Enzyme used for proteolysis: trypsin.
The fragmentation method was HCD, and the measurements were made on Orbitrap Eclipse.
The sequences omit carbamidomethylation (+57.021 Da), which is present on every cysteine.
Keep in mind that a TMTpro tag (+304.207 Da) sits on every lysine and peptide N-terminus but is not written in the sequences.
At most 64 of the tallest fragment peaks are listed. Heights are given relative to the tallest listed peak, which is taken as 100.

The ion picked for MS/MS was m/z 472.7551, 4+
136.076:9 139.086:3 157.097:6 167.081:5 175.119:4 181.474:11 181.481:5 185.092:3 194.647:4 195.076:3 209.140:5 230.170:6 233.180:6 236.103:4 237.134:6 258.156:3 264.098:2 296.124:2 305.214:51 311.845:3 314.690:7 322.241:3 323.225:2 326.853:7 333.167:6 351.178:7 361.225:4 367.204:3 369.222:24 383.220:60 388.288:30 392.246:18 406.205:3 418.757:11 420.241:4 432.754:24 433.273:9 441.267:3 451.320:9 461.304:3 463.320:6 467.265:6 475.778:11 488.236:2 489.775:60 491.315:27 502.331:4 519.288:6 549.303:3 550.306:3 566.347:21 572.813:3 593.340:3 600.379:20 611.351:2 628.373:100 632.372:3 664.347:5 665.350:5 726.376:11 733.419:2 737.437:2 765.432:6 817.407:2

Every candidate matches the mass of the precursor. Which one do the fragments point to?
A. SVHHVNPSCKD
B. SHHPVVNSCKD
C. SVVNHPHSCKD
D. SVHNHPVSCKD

Answer: A, SVHHVNPSCKD.

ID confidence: confident
Explained peaks:
566.347 y2
726.376 y3
392.246 b1
491.315 b2
628.373 b3
314.690 b3++
765.432 b4
383.220 b4++
432.754 b5++
489.775 b6++
326.853 b6+++
572.813 b8-H2O++
463.320 a2
600.379 a3
737.437 a4
157.097 internal-PS-CO
167.081 internal-PS-H2O
185.092 internal-PS
209.140 internal-VH-CO
237.134 internal-VH
351.178 internal-HVN
488.236 internal-HHVN
593.340 internal-CK
305.214 cleaved tag